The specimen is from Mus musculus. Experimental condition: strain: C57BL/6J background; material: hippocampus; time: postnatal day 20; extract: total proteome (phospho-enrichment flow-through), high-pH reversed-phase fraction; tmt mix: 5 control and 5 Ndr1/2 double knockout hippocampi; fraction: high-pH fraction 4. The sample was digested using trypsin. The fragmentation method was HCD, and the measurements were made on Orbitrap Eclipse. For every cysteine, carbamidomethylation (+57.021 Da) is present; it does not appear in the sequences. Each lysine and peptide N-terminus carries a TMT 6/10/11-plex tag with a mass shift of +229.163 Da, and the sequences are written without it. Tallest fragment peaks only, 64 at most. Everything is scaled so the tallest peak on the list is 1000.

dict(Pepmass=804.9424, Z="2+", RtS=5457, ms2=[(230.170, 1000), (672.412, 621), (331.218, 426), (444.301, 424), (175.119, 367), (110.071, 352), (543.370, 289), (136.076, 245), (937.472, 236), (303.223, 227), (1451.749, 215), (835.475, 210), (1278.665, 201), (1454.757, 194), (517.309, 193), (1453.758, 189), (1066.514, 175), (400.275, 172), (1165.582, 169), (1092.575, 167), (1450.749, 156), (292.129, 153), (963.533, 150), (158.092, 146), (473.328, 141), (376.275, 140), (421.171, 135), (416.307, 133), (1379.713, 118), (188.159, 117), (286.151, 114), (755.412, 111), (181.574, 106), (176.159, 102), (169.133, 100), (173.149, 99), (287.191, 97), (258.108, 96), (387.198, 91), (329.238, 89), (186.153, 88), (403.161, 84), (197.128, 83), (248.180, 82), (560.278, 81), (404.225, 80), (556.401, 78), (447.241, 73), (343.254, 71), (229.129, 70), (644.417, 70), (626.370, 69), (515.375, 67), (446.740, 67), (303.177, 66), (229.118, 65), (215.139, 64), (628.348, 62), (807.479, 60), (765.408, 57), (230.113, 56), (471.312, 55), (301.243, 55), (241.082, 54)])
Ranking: {"TLVEYQELTGAR": "99%"}
Modifications: only the fixed ones; Chemical formula: C68[13C]4H118N17[15N]O23; Calculated mass: 1607.8722 Da; Mass error: -1.2 ppm; Bond coverage: 10 of 11; Measured neutral mass: 1607.870 Da; Order not shown by the fragments: G10-A11
Explained peaks:
imm. Y 136.076
y1-NH3 158.092
y1 175.119
int LT-H2O 197.128
int LT 215.139
int VE 229.118
y2-NH3 229.129
int TGA 230.113
tag ion 230.170
int QE 258.108
y3-NH3 286.151
int YQ 292.129
y3 303.177
a1 303.223
b1 331.218
y4-NH3 387.198
int EYQ-H2O 403.161
y4 404.225
a2 416.307
int EYQ 421.171
b2 444.301
a3 515.375
y5 517.309
b3 543.370
a4 644.417
b4 672.412
a5 807.479
b5 835.475
y8 937.472
b6 963.533
y9 1066.514
b7 1092.575
y10 1165.582
y11 1278.665